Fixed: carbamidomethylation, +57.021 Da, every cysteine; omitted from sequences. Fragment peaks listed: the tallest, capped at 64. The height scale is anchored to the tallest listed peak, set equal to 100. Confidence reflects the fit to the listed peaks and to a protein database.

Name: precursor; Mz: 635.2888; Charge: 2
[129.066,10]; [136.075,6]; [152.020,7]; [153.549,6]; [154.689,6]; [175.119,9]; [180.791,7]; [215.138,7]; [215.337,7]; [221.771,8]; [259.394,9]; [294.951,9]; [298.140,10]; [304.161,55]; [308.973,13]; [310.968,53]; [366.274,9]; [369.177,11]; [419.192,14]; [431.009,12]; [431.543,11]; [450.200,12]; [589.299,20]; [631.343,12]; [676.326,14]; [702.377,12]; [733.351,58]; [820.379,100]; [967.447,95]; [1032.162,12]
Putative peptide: SSQFSGSGIDER
Chance of being right: 0.99
Monoisotopic mass: 1268.5633 Da | Explained intensity: 61% | Protein: Transcription factor 12 (TCF12, Q99081) | Location: 43-54 | Precursor neutral mass: 1268.563 Da | Residues whose order the peaks leave open: S1-Q3, G8-I9
Assigned peaks: 175.119 y1, 304.161 y2, 419.192 y3, 589.299 y5, 676.326 y6, 733.351 y7, 820.379 y8, 967.447 y9, 450.200 b4

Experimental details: Taxon: Homo sapiens. MS2 fragmentation method: HCD.